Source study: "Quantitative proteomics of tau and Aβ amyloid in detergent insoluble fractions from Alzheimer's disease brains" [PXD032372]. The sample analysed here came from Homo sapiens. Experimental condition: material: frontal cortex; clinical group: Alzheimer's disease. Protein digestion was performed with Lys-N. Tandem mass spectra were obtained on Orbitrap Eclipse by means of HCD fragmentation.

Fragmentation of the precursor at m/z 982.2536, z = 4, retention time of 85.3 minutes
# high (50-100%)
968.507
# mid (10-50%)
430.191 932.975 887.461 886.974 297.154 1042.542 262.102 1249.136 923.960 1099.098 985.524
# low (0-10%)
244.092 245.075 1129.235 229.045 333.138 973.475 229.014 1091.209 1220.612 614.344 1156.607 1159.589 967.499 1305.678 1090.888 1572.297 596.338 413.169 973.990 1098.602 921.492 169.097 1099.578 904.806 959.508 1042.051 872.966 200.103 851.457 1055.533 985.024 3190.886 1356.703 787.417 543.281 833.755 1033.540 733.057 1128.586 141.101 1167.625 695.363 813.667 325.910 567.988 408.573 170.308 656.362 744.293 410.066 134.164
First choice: KEEKVPPPRSPQAQEAPVNIDEGLTGC(+57.02)TIQLLPAQD
Assignment confidence: fairly confident
Modified residues: carbamidomethylation on C27
Calculated monoisotopic mass: 3924.9891 Da
Precursor error: -1.0 ppm
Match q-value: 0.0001
From protein: Microtubule-associated protein 1A (MAP1A, P78559)
Protein's organism: Homo sapiens
Observed mass: 3924.985 Da
Annotation:
m/z 244.09: y2-18
m/z 245.08: y2-17
m/z 262.10: y2
m/z 297.15: internal-PQA
m/z 333.14: y3
m/z 413.17: y4-17
m/z 430.19: y4
m/z 543.28: y5
m/z 596.34: b5-18
m/z 614.34: b5
m/z 656.36: y6
m/z 851.46: b15^2+
m/z 886.97: b16^2+
m/z 985.02: b18^2+
m/z 1033.54: b19-17^2+
m/z 1042.05: b19^2+
m/z 1090.89: b30^3+
m/z 1098.60: b20^2+
m/z 1099.10: b20^2+ isotope
m/z 1128.59: b31^3+
m/z 1220.61: b22^2+
m/z 1249.14: b23^2+
m/z 1305.68: b24^2+
m/z 1356.70: b12-17